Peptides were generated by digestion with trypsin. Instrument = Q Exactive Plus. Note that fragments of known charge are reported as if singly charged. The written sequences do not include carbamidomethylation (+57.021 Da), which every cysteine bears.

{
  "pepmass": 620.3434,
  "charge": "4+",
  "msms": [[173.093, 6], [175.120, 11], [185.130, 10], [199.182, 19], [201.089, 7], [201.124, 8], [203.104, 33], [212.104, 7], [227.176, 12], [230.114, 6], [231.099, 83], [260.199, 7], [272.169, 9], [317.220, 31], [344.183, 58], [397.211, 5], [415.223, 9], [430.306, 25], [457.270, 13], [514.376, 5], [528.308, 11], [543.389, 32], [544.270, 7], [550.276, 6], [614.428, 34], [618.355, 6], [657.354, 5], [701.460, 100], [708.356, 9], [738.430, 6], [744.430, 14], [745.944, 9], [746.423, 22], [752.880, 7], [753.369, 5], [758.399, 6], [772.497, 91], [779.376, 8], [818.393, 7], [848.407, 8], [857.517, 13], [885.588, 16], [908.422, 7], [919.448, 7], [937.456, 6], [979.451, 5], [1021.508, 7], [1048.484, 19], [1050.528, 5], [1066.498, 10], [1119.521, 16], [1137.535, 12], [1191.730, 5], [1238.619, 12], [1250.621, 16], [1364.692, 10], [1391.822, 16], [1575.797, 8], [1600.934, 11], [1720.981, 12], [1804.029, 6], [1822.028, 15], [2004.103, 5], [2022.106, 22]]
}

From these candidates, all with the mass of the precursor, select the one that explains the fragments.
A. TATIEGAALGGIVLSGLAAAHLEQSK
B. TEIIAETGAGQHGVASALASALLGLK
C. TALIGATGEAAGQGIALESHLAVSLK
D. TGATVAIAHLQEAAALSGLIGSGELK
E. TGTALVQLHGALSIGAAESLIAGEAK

Final answer: B, TEIIAETGAGQHGVASALASALLGLK. Matching the b and y ions to the spectrum gives 1 for A, 18 for B, 2 for C, 2 for D and 1 for E.

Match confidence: high, 99%
Annotated peaks: int AE-CO 173.093; int IA 185.130; int II-CO 199.182; int AE 201.089; a2 203.104; int TGA-H2O 212.104; int II 227.176; int TGA 230.114; b2 231.099; y2 260.199; y3 317.220; b3 344.183; int IAET 415.223; y4 430.306; b4 457.270; b5 528.308; y5 543.389; y6 614.428; b6 657.354; y7 701.460; b16-H2O²⁺ 752.880; b16-NH3²⁺ 753.369; b7 758.399; y8 772.497; y9 885.588; b14 1364.692; b17-H2O 1575.797; y19 1720.981; y20-H2O 1804.029; y20 1822.028; y22-H2O 2004.103; y22 2022.106